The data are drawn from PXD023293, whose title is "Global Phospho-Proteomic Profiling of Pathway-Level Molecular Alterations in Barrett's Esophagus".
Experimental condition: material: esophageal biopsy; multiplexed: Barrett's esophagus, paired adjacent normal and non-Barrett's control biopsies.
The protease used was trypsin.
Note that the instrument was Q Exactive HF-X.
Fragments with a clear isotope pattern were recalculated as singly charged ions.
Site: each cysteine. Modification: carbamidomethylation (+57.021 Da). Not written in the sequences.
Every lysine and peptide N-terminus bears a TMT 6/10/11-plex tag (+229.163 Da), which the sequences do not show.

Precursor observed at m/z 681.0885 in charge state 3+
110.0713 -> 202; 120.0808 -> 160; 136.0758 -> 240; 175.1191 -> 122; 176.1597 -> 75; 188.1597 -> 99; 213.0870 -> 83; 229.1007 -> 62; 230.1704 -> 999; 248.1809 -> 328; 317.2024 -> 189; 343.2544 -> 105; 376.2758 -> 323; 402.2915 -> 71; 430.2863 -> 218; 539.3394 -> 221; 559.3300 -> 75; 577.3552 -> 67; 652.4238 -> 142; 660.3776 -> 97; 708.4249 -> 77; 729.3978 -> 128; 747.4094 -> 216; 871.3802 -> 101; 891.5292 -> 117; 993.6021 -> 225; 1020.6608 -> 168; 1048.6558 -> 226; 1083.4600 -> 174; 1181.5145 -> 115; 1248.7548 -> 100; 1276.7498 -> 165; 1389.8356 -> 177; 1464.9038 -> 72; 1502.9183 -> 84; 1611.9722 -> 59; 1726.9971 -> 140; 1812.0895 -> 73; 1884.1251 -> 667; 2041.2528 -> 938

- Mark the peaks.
  120.0808 imm. F, 136.0758 imm. Y, 230.1704 tag ion, 317.2024 b1, 376.2758 y1, 402.2915 a2, 430.2863 b2, 539.3394 y2, 577.3552 b3, 652.4238 y3, 993.6021 y6, 1020.6608 a6, 1048.6558 b6, 1248.7548 a8, 1276.7498 b8, 1389.8356 b9, 1464.9038 y9, 1502.9183 b10, 1611.9722 y10, 2041.2528 p

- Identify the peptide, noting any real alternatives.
    SLFGGKPMIIYK	very high, 99%

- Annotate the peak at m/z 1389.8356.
  The identity of the m/z 1389.8356 peak is b9: the first 9 residues (SLFGGKPMI), charge 1+.

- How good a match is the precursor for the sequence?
  Using the theoretical m/z of 681.0878, one obtains an error of +1.1 ppm.